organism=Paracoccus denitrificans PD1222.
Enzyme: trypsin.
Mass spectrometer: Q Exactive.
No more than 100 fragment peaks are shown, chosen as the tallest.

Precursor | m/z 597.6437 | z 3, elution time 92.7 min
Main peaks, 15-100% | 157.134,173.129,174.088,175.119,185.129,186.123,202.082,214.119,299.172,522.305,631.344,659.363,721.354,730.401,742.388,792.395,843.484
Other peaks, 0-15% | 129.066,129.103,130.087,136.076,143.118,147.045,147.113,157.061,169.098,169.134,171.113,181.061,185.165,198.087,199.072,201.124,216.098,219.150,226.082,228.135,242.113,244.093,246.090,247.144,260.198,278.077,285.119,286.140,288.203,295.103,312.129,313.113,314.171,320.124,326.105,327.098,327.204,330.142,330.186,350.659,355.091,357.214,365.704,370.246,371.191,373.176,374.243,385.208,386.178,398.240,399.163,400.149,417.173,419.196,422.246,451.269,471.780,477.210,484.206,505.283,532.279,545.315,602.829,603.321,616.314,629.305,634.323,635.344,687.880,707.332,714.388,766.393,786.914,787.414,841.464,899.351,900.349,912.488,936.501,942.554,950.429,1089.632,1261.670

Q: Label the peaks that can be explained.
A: 175.119 [y1 +R], 288.203 [y2 +L], 451.269 [y3 +Y], 522.305 [y4 +A], 659.363 [y5 +H], 330.186 [y5++], 730.401 [y6 +A], 365.704 [y6++], 843.484 [y7 +L], 422.246 [y7++], 942.554 [y8 +V], 471.780 [y8++], 1089.632 [y9 +F], 545.315 [y9++], 602.829 [y10++ +D], 1261.670 [y11 +G], 631.344 [y11++], 687.880 [y12++ +L], 202.082 [b2 +NS], 330.142 [b3 +Q], 417.173 [b4 +S], 505.283 [y4-NH3], 786.914 [y14-NH3++], 312.129 [b3-H2O], 313.113 [b3-NH3], 399.163 [b4-H2O], 400.149 [b4-NH3], 174.088 [a2], 286.140 [internal LGD], 320.124 [internal GDF], 419.196 [internal GDFV], 136.076 [imm(Y)], 787.414 [y14-NH3++ M+1]

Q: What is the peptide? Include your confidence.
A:
1) NSQSLGDFVLAHAYLR - very strong
Apparently also in the isolation window: RAGTENLIGIMGFAAAAK [z=3] - 147.113 [y1], 629.305 [b6], 742.388 [b7], 766.393 [y8], 912.488 [b9], 936.501 [y10]